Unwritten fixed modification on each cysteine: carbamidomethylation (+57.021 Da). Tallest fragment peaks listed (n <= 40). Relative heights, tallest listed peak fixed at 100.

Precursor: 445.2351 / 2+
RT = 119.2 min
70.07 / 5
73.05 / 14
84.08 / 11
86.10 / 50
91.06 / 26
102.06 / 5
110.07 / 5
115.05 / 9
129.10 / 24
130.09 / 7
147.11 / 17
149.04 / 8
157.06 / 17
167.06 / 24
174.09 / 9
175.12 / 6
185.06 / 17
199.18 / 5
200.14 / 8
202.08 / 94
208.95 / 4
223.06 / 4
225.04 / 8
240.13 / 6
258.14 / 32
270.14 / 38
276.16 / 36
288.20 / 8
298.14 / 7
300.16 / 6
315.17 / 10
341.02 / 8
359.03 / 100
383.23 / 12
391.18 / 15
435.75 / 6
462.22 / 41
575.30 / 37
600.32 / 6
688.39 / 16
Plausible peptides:
- SNILADEK, firm
Elemental formula: C37H64N10O15 | Explained intensity: 57% | Cleavages seen: 6 of 7 | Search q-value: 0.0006 | Residues whose order the peaks leave open: S1-N2
Fragment assignments: 84.08 [imm(K-NH3)], 86.10 [imm(L/I)], 102.06 [imm(E)], 129.10 [y1-H2O], 130.09 [y1-NH3], 147.11 [y1], 174.09 [a2], 185.06 [b2-NH3], 202.08 [b2], 258.14 [y2-H2O], 276.16 [y2], 298.14 [b3-NH3], 300.16 [internal LAD], 315.17 [b3], 391.18 [y3], 462.22 [y4], 575.30 [y5], 688.39 [y6]

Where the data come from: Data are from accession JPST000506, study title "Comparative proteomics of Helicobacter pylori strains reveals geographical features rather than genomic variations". Sample details: organism: Helicobacter pylori. The digestion used trypsin.